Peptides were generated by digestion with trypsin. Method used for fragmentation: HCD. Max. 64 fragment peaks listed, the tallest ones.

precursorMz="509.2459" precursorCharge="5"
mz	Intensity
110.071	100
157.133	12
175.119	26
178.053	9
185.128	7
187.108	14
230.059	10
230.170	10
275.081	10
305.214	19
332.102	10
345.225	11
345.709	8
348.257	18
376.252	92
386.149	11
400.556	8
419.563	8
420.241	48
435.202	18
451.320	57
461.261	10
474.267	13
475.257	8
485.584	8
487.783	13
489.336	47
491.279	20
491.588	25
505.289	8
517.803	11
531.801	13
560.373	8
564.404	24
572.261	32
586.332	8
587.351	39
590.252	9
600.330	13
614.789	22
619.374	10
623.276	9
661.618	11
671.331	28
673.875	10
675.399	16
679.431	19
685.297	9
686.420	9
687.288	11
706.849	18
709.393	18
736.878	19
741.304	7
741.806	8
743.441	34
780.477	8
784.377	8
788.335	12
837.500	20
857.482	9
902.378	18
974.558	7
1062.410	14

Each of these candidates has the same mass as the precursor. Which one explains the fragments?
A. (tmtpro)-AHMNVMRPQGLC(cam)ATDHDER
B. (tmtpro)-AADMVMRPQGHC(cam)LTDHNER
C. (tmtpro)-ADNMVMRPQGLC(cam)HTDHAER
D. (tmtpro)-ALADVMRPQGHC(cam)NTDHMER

D = (tmtpro)-ALADVMRPQGHC(cam)NTDHMER. b and y ions matched in the spectrum: 2 for A, 2 for B, 3 for C and 16 for D.

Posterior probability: 99%
Peak annotations: 110.071: Imm-H, 175.119: y1, 305.214: cleaved tag, 348.257: a1, 376.252: b1, 435.202: y3, 489.336: b2, 560.373: b3, 572.261: y4, 590.252: y14(3+), 623.276: y15(3+), 661.618: y16(3+), 675.399: b4, 685.297: y17(3+), 687.288: y5, 741.304: y12(2+), 741.806: y12(2+)+i, 788.335: y6, 902.378: y7, 1062.410: y8